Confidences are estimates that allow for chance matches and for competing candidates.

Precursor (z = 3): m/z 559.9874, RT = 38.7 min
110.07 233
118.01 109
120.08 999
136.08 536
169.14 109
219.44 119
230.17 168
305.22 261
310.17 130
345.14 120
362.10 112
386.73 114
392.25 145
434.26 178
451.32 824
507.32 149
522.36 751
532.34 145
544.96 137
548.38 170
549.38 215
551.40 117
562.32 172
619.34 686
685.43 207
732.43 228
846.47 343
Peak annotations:
y1 +K(tmtpro) 451.32
y2 +A 522.36
y3 +Y 685.43
b1 +(tmtpro)-E 434.26
b2 +Q 562.32
b3 +G 619.34
b4 +L 732.43
b5 +N 846.47
immonium F 120.08
immonium Y 136.08
intact tag 305.22
Suggested sequence: (tmtpro)-EQGLNFYAK(tmtpro) - confident, 99%
Monoisotopic mass: 1676.9383 Da; Intensity explained: 69%; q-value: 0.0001; Source protein: Opioid growth factor receptor-like protein 1 (Ogfrl1, Q8VE52); Position in protein: 167-175; Organism: Mus musculus; Precursor neutral mass: 1676.940 Da

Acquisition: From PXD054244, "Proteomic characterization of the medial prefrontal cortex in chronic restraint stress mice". The biological source of the sample is Mus musculus. The proteins underwent trypsin digestion. Mass spectrometer used: Orbitrap Fusion Lumos.